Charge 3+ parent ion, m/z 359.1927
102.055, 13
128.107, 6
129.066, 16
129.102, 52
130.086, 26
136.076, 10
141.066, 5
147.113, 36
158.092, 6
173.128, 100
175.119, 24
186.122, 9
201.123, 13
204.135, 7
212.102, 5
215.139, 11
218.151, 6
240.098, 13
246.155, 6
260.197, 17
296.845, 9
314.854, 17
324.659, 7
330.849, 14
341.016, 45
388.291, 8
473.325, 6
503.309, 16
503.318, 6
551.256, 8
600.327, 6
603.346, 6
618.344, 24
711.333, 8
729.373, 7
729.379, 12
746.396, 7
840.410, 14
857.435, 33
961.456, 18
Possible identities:
1. SLEQDDKLK	firm, 99%
PTMs: none
Formula: C45H78N12O18
Calculated monoisotopic mass: 1074.5557 Da
Mass error: +0.5 ppm
Bonds covered: 7 of 8
Observed mass: 1074.556 Da
Matched peaks: 147.11 = y1, 260.20 = y2, 388.29 = y3, 503.32 = y4, 618.34 = y5, 746.40 = y6, 201.12 = b2, 129.10 = y1-H2O, 130.09 = y1-NH3, 729.38 = y6-NH3, 857.44 = y7-H2O, 173.13 = a2, 102.06 = imm E

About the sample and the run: The digestion used trypsin. Peaks come from MaxQuant's processed lists, in which most multiply charged fragments are given as 1+.